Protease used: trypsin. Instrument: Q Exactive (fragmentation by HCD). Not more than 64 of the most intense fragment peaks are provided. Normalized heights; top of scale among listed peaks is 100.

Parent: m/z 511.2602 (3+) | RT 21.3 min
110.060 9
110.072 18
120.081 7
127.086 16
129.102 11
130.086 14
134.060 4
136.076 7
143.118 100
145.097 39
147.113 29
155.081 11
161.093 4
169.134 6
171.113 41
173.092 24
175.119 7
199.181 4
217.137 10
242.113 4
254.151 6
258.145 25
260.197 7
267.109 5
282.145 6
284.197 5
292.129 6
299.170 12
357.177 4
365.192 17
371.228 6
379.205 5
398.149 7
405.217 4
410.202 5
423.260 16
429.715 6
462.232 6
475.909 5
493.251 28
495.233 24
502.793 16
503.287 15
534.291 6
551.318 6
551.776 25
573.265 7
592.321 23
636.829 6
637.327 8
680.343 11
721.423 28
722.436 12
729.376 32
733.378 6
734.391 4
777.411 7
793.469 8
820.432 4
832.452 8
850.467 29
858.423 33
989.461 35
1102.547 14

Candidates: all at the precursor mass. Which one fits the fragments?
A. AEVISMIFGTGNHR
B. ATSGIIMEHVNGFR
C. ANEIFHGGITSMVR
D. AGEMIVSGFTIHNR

Candidate B. Matched b and y ions: 1 for A, 15 for B, 2 for C and 1 for D.

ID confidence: 0.99
Peak assignments:
mz,ion
143.12,int(GI-CO)
171.11,int(GI)
145.10,a2
989.46,y8
858.42,y7
729.38,y6
493.25,y4
551.78,y9^2
258.15,int(SGI)
495.23,y8^2
173.09,b2
592.32,y5
110.07,imm. H
365.19,y6^2
1102.55,y9
680.34,y12^2
155.08,b2-H2O
637.33,y11^2 isotope
175.12,y1
120.08,imm. F
398.15,int(MEH)
636.83,y11^2
371.23,int(SGII)
429.72,y7^2
379.21,y3
284.20,int(GII)
267.11,int(EH)
242.11,b3-H2O